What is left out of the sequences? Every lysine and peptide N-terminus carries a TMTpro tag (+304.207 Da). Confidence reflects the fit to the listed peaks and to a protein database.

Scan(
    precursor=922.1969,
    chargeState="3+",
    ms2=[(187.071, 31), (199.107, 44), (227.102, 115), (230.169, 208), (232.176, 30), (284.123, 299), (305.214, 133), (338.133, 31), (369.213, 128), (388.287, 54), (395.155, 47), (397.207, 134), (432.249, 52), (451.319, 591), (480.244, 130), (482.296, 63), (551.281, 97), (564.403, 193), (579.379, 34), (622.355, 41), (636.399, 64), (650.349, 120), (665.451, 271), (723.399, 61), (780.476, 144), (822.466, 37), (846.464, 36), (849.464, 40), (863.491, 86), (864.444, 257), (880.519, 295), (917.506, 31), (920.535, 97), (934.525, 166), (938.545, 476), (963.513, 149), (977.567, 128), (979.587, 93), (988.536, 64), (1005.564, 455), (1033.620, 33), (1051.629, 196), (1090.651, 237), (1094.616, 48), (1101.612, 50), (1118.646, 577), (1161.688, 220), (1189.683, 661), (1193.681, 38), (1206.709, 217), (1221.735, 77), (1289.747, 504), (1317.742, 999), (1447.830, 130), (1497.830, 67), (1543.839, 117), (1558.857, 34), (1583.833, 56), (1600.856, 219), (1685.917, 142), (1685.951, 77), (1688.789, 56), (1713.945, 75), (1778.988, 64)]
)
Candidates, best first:
1. RSVSEAALAQPEGLLGTDTLK - 99%
Elemental formula: C108[13C]14H208N28[15N]4O39
Calculated mass: 2763.5628 Da
Error: +2.2 ppm
Explained intensity: 75%
Cleavages seen: 14 of 20
Protein: Hormone-sensitive lipase (Lipe, P54310)
Species: Mus musculus
Measured neutral mass: 2763.569 Da
Order taken from the database: R1-E5, P11-E12, G16-T17
Peaks accounted for:
- b10, 1317.742
- b9, 1189.683
- y1, 451.319
- b8, 1118.646
- a10, 1289.747
- y6, 938.545
- b7, 1005.564
- int. PEG, 284.123
- y3, 665.451
- a8, 1090.651
- a9, 1161.688
- b13, 1600.856
- y7, 1051.629
- y2, 564.403
- b6, 934.525
- y4, 780.476
- int. PEGL, 397.207
- tag ion, 305.214
- y11, 1447.830
- a7, 977.567
- b12, 1543.839
- int. PE, 227.102
- y6-18, 920.535
- b5, 863.491
- a14, 1685.951
- y9, 1221.735
- b14, 1713.945
- b7-17, 988.536
- b13-17, 1583.833
- b5^2+, 432.249
- b8-17, 1101.612
- int. PE-28, 199.107
- b5-17, 846.464
- y12-17, 1558.857
- y7-18, 1033.620
- int. EG, 187.071
- b6-17, 917.506

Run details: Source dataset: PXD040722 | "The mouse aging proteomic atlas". The sample comes from Mus musculus. Conditions of this sample: strain: C57BL/6J; genotype: wild type; mixed in run: ages 6, 15, 24 and 30 months. The protein sample was treated with trypsin for digestion. MS used: Orbitrap Fusion Lumos.